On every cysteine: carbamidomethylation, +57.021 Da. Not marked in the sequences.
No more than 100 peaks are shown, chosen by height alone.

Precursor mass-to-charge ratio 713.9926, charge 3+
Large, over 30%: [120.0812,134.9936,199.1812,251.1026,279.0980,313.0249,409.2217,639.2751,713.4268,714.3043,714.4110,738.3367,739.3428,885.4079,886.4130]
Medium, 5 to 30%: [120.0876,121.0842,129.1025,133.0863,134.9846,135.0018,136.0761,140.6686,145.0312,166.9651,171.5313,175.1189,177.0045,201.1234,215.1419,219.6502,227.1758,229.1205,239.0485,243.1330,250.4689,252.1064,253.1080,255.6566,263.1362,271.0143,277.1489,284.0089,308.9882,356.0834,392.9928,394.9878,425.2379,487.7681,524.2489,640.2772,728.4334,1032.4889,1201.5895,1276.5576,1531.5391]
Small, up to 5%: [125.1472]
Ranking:
  DYLDLTASNNFFVDDYAR with an M+1 precursor (about even, 55%)
  DYLDLTASNN[+0.9840]FFVDDYAR (less likely, 15%)
  DYLDLTASN[+0.9840]NFFVDDYAR (less likely, 15%)
Protein: UDP-glucose:glycoprotein glucosyltransferase 1 (UGGT1, Q9NYU2); Position in protein: 705-722; Taxon: Homo sapiens
Ions assigned (first sequence): 885.4079 = y7, 251.1026 = a2, 120.0812 = immonium F, 738.3367 = y6, 639.2751 = y5, 886.4130 = y7 13C, 279.0980 = b2, 409.2217 = y3, 739.3428 = y6 13C, 524.2489 = y4, 136.0761 = immonium Y, 1032.4889 = y8, 640.2772 = y5 13C, 201.1234 = internal LD-CO, 175.1189 = y1, 252.1064 = a2 13C, 121.0842 = immonium F 13C, 229.1205 = internal LD

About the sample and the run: The sample was taken from Homo sapiens. enzyme=trypsin. Fragmentation used: HCD.